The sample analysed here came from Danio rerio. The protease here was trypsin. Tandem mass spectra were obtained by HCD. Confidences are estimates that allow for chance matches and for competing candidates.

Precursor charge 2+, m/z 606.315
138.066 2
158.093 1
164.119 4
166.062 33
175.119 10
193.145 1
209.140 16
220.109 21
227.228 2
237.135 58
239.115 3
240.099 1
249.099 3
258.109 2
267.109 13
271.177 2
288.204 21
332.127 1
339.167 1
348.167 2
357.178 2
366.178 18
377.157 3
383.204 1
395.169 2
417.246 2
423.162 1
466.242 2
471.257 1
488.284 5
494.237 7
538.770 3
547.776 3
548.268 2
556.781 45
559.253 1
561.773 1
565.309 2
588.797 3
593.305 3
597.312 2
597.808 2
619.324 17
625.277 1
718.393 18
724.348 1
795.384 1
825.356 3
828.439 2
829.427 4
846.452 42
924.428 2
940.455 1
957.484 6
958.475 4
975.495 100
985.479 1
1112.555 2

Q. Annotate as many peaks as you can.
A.
- y1, 175.119
- y2, 288.204
- y3, 417.246
- y4, 488.284
- y5, 619.324
- y6, 718.393
- y7, 846.452
- y8, 975.495
- y9, 1112.555
- y9++, 556.781
- b2, 237.135
- b3, 366.178
- b4, 494.237
- b5, 593.305
- b6, 724.348
- b7, 795.384
- b8, 924.428
- y1-NH3, 158.093
- y2-NH3, 271.177
- y4-NH3, 471.257
- y7-H2O, 828.439
- y7-NH3, 829.427
- y8-H2O, 957.484
- y8-NH3, 958.475
- y9-H2O++, 547.776
- y9-NH3++, 548.268
- b3-H2O, 348.167
- a2, 209.140
- a4, 466.242
- a5, 565.309
- parent-H2O++, 597.312
- parent-NH3++, 597.808
- internal HE-CO, 239.115
- internal EQ-H2O, 240.099
- internal HE-H2O, 249.099
- internal EQ, 258.109
- internal HE, 267.109
- internal MAE, 332.127
- internal EQV-H2O, 339.167
- internal EQV, 357.178
- internal HEQ-H2O, 377.157
- internal HEQ, 395.169

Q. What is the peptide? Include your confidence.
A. VHEQVMAEIR
Posterior probability: 99%

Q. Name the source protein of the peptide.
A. Myosin-9 isoform X1 (myh9b, A0AC58J082), residues 1185 to 1194.

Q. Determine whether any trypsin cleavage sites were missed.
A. Missed sites: 0.

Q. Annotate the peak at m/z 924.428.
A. The annotation at m/z 924.428 is b8, which stands for the first 8 residues (VHEQVMAE), charge 1+.

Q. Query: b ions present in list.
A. b2, b3, b4, b5, b6, b7 and b8.